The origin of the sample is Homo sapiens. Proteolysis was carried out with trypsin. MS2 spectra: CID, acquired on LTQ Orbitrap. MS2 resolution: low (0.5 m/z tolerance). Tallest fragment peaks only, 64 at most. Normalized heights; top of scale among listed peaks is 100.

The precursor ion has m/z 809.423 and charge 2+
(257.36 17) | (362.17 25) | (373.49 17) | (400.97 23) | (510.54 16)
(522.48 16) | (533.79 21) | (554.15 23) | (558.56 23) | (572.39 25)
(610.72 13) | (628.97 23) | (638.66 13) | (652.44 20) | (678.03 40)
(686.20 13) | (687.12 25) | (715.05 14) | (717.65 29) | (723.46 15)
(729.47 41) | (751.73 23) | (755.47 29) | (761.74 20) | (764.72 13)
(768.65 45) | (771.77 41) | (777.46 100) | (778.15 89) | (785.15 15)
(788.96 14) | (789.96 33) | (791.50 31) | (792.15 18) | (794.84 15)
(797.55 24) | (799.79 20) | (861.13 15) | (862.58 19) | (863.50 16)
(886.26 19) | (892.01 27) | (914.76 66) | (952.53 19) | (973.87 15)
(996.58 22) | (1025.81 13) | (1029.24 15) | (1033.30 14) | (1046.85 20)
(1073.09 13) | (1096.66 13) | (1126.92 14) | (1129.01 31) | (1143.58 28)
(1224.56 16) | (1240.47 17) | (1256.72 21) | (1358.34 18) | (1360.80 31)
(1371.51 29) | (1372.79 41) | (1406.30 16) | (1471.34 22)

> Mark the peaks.
373.49 y3 +ILK; 510.54 y4 +H; 751.73 y6 +LQ; 914.76 y7 +Y; 1143.58 y9 +ND; 1256.72 y10 +L; 628.97 y10^2+; 1371.51 y11 +D; 362.17 b3 +M[+15.9949]VD; 572.39 y9^2+ or b5-NH3

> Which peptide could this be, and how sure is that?
- M[+15.9949]VDLNDYLQHILK - firm

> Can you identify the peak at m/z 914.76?
That peak, m/z 914.76, is y7: the last 7 residues (YLQHILK), charge 1+.

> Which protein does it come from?
Coatomer subunit beta (COPB1, P53618), residues 859 to 871.

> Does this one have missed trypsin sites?
None were missed.

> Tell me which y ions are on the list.
y3, y4, y6, y7, y9, y10 and y11.